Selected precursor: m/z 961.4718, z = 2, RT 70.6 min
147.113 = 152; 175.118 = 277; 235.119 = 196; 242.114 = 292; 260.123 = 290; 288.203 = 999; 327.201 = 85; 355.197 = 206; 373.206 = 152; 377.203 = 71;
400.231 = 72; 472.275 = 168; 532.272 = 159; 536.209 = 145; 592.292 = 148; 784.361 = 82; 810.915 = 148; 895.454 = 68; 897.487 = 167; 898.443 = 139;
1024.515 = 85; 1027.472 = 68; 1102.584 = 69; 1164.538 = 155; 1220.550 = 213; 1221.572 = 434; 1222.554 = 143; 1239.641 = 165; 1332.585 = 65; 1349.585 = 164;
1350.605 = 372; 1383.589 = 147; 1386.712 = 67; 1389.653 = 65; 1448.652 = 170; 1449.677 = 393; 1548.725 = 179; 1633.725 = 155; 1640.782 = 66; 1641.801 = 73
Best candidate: DADPHFHHFLLSQTEK
P(correct): 90%
Elemental formula: C87H124N24O26
Monoisotopic mass: 1920.9119 Da
Explained intensity: 13%
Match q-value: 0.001
Measured neutral mass: 1920.929 Da
Stretches of unproven order: D1-D3, P4-H5, H8-L11, S12-Q13, T14-E15
Explained peaks:
mz,ion
147.11,y_1
377.20,y_3
536.21,b_5
592.29,y_5
810.92,y_13^2+
1102.58,y_9
1239.64,y_10
1386.71,y_11

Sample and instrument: The sample originates from Homo sapiens. Sample conditions: material: primary meningeal cells; extract: tryptic digest, total proteome. Proteolysis was carried out with trypsin. Instrument of acquisition: Q Exactive HF.